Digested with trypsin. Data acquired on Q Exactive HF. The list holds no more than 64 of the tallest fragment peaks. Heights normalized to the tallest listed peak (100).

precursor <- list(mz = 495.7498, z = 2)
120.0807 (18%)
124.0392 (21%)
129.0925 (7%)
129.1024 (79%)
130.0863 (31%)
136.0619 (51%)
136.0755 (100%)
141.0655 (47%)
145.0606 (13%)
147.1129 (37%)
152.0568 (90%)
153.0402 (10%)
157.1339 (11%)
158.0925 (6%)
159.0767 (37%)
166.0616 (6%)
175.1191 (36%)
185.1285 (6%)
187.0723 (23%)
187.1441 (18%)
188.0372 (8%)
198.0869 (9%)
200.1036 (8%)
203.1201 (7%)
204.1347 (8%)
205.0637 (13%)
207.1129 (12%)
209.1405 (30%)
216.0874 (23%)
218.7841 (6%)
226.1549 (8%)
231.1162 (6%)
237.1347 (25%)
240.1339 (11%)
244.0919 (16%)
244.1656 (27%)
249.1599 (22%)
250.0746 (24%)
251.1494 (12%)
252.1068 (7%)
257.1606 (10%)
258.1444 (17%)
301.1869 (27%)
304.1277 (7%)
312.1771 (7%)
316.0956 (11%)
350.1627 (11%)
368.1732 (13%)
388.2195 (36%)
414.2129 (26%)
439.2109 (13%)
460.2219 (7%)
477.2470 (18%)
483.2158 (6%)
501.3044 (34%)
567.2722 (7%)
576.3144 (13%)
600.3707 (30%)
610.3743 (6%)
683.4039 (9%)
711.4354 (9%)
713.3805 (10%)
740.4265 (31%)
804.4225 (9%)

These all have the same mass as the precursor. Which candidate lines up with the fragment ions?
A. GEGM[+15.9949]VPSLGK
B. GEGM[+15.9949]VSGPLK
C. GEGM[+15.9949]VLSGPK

The answer is C. Matched b and y fragment ions: 7 for A, 6 for B and 9 for C.

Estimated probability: 0.99
Peaks accounted for:
147.1129	y1
244.1656	y2
301.1869	y3
388.2195	y4
501.3044	y5
600.3707	y6
804.4225	y8
187.0723	b2
244.0919	b3
129.1024	y1-H2O
130.0863	y1-NH3
226.1549	y2-H2O
683.4039	y7-CH4SO
740.4265	y8-CH4SO
159.0767	a2
240.1339	int(LSG-H2O)
258.1444	int(LSG)